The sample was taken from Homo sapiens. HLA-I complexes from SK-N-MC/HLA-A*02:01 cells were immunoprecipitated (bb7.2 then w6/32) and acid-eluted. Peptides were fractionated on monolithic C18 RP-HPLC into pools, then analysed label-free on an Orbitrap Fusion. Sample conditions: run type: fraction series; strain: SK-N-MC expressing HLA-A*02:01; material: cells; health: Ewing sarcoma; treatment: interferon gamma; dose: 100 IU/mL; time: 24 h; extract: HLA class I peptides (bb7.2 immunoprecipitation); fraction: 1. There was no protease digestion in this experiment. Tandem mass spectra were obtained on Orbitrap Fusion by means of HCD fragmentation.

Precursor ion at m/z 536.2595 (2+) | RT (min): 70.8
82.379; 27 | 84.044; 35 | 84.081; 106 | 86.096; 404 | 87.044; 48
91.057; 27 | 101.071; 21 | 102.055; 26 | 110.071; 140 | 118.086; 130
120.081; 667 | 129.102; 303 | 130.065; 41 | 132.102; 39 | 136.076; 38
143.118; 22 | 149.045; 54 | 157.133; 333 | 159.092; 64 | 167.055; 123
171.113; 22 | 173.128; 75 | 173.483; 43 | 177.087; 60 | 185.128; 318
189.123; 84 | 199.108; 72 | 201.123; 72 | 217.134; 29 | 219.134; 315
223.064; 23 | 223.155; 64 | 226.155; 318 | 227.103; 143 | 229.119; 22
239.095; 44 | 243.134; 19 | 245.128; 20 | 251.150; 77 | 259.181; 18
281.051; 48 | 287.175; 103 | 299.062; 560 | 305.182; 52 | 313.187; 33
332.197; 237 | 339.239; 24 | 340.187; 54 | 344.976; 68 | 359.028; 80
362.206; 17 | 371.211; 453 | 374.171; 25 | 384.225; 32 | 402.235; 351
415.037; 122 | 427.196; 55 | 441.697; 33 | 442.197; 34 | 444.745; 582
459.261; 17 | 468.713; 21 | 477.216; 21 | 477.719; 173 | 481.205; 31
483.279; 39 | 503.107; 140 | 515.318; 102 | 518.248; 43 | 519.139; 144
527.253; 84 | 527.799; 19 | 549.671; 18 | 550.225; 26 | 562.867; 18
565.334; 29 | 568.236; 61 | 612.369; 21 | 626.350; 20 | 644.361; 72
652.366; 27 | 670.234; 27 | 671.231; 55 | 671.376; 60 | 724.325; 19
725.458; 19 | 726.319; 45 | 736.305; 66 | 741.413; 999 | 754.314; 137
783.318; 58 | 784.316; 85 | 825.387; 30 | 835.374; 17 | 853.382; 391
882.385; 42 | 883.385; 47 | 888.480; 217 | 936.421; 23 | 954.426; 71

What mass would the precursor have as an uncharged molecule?
Evaluating 2 × (m/z − 1.00728) gives 1070.504 Da.

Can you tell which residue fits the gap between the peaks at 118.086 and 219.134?
Difference 101.048, in line with threonine (T) (residue mass 101.048).

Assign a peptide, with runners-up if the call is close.
HLDDSWVTV
Reliability: high
Lower-ranked matches: none in contention

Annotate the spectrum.
Imm-L/I: 86.10
Imm-H: 110.07
y1: 118.09
Imm-W: 159.09
y2-18: 201.12
y2: 219.13
a2: 223.16
b2: 251.15
b7^2+: 427.20
b8-18^2+: 468.71
b8^2+: 477.72
b4: 481.21
prec-18^2+: 527.25
b5-18: 550.23
b5: 568.24
a6: 726.32
b6-18: 736.31
b6: 754.31
a7: 825.39
b7-18: 835.37
b7: 853.38
b8-18: 936.42
b8: 954.43

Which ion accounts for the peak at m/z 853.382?
At m/z 853.382 the ion is b7, which denotes the first 7 residues (HLDDSWV), charge 1+.

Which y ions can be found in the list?
y1 and y2.

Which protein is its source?
Nucleoporin NUP35 (NUP35, Q8NFH5), residues 170 to 178.

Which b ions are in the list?
b2, b4, b5, b6, b7 and b8.